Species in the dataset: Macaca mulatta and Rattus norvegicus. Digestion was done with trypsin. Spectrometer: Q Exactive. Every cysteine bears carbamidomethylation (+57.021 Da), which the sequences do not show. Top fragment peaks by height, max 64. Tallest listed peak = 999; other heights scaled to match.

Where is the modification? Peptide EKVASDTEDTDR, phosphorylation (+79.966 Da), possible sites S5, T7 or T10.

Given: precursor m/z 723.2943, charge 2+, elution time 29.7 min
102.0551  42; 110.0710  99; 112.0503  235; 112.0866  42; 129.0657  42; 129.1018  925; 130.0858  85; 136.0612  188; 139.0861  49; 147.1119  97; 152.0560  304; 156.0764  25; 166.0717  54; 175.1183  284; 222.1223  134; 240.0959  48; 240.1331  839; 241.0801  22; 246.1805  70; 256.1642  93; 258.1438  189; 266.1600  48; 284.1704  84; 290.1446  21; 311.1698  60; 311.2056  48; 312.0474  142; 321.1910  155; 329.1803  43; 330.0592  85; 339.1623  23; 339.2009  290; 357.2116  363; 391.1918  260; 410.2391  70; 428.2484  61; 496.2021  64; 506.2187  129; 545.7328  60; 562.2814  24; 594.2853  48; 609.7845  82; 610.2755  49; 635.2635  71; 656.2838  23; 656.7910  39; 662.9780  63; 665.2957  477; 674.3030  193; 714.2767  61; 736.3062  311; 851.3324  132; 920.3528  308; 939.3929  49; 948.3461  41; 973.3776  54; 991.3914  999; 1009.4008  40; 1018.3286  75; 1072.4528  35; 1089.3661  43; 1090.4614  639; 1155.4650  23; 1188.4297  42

The answer is S5, corresponding to EKVAS[Phospho]DTEDTDR. There is a fit between y6 at 736.3062 and y7 at 851.3324 and S5, and none between y6 at 736.3062 and y7 at 851.3324 and T7. When tested against y3 at 391.1918, y6 at 736.3062 and y7 at 851.3324, the placement at S5 holds and the placement at T10 does not.

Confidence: high, 99%
What each peak is: 102.0551 = a1, 112.0866 = imm R-NH3, 175.1183 = y1, 240.1331 = b2-H2O, 258.1438 = b2, 290.1446 = y2, 339.2009 = b3-H2O, 357.2116 = b3, 391.1918 = y3, 410.2391 = b4-H2O, 428.2484 = b4, 496.2021 = y9-H3PO4²⁺, 506.2187 = y4, 545.7328 = y10-H3PO4²⁺, 609.7845 = y11-H3PO4²⁺, 635.2635 = y5, 674.3030 = p-H3PO4²⁺, 736.3062 = y6, 851.3324 = y7, 920.3528 = y8-H3PO4, 991.3914 = y9-H3PO4, 1018.3286 = y8, 1089.3661 = y9, 1090.4614 = y10-H3PO4, 1188.4297 = y10